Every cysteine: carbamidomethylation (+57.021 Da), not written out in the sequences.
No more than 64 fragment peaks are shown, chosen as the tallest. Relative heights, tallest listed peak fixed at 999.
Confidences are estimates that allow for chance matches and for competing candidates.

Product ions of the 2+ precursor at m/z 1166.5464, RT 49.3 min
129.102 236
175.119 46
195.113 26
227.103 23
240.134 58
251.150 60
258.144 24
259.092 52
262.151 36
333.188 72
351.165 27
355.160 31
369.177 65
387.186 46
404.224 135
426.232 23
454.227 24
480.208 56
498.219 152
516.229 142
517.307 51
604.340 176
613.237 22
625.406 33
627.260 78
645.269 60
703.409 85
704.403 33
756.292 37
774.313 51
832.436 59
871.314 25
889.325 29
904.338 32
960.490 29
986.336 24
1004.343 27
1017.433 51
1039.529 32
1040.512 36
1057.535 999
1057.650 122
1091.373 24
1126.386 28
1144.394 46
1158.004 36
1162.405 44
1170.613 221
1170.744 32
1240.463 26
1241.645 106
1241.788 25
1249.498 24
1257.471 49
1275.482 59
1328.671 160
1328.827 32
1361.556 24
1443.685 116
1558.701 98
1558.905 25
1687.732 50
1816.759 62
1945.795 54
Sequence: EEKEEEDDSALPQEVSIAASR, probability 99%
Chemical formula: C95H154N26O42
Calculated monoisotopic mass: 2331.0714 Da
Error: +2.9 ppm
Explained intensity: 28%
Cleavages seen: 12 of 20
Observed mass: 2331.078 Da
Residues whose order the peaks leave open: D7-E14
Peak annotations:
  175.119 y_1 +R
  262.151 y_2 +S
  333.188 y_3 +A
  404.224 y_4 +A
  517.307 y_5 +I
  604.340 y_6 +S
  703.409 y_7 +V
  259.092 b_2 +EE
  387.186 b_3 +K
  516.229 b_4 +E
  645.269 b_5 +E
  774.313 b_6 +E
  369.177 b_3-H2O
  498.219 b_4-H2O
  627.260 b_5-H2O
  756.292 b_6-H2O
  355.160 PQE internal
  454.227 PQEV internal

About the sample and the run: The sample was prepared from Homo sapiens. Recorded for this sample: clinical group: histologically normal; time: adult; material: CD8+ T cells; extract: basic reversed-phase peptide fractionation; method: basic reversed-phase fractionation, LTQ Orbitrap Elite; fraction: 19. The proteins had been digested by trypsin. How were the ions fragmented? By HCD.